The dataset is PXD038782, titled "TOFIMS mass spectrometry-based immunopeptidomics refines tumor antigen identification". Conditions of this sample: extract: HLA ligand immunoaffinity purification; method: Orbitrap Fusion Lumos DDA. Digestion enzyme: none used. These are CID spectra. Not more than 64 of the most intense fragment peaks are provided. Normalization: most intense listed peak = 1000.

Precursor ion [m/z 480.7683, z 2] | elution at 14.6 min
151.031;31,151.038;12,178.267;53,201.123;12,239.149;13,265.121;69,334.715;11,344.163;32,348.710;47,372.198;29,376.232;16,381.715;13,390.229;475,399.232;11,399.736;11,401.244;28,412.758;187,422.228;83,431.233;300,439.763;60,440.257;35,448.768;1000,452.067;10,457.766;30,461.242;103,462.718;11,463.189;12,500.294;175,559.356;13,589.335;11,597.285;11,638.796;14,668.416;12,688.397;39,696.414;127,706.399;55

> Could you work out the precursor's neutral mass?
959.522 Da, i.e. (m/z − 1.00728) × 2.

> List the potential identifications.
RSQKPVM[+15.9949]V 98%

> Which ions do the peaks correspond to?
mz,ion
201.123,y2-CH4SO
265.121,y2
344.163,int. PVM[+15.9949]
348.710,b6²⁺
372.198,b3
422.228,b7²⁺
448.768,p-CH4SO²⁺
461.242,y4
500.294,b4
589.335,y5
668.416,a6
696.414,b6

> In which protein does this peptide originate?
Large ribosomal subunit protein eL28 (RPL28, P46779), residues 119 to 126.